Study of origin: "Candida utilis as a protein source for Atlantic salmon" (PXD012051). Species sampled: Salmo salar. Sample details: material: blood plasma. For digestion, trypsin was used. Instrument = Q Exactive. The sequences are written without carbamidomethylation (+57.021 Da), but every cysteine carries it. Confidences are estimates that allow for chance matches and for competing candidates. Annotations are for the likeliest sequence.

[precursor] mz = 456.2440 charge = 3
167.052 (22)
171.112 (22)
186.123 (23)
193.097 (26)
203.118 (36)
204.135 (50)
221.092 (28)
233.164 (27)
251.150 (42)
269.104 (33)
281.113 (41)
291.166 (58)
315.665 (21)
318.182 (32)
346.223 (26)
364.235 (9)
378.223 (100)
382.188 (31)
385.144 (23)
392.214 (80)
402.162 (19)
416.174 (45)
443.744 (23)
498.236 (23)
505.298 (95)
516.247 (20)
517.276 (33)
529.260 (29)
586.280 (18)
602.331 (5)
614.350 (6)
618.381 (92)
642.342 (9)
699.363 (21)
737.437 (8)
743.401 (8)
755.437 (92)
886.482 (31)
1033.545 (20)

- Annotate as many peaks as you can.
  171.11	internal-GI
186.12	y2-H2O
193.10	a2
204.14	y2
221.09	b2
251.15	internal-HL
269.10	internal-MH
291.17	y3
318.18	internal-GIF
364.24	internal-HLI
378.22	y7 2+
382.19	internal-MHL
392.21	y4
416.17	internal-FMH
443.74	y8 2+
505.30	y5
517.28	y9 2+
529.26	internal-IFMH
602.33	y11 2+
618.38	y6
737.44	y7-H2O
755.44	y7
886.48	y8
1033.55	y9

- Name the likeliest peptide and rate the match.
  YGIFMHLITSGK - near certain

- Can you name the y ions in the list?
  y2, y3, y4, y5, y6, y7, y8, y9 and y11.

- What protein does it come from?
  Apolipoprotein B-100 isoform X1 (apobb.1, A0A1S3M8X5), residues 3538 to 3549; it is shared, with other genes numbering 1.